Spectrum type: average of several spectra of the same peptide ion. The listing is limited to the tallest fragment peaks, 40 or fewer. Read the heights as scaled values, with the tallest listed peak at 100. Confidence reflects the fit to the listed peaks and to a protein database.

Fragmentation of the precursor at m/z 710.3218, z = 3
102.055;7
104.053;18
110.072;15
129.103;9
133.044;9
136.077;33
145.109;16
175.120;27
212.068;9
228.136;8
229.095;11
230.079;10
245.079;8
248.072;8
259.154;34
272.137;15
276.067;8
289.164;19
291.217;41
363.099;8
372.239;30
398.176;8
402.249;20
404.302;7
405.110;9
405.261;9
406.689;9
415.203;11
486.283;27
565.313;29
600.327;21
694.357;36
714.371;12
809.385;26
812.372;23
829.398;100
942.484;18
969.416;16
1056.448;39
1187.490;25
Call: (itraq4)-NINNNDIMSC(cam)DEYINR 0.99
Modifications: an iTRAQ 4-plex tag on the N-terminus and carbamidomethylation on C10; Calculated mass: 2127.9435 Da; Intensity explained: 85%; Stretches of unproven order: none
Assigned peaks:
175.120  y1
289.164  y2
402.249  y3
565.313  y4
694.357  y5
809.385  y6
969.416  y7
1056.448  y8
1187.490  y9
259.154  b1
372.239  b2
486.283  b3
600.327  b4
714.371  b5
829.398  b6
942.484  b7
272.137  y2-NH3
812.372  b6-NH3
228.136  int(IN)
229.095  int(NN)
230.079  int(ND)
245.079  int(DE)
248.072  int(SC(cam))
276.067  int(C(cam)D)
363.099  int(SC(cam)D)
405.110  int(C(cam)DE)
102.055  E immonium
104.053  M immonium
133.044  C(cam) immonium
136.077  Y immonium
145.109  tag ion

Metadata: The specimen is from Plasmodium falciparum. Spectra were acquired by HCD fragmentation.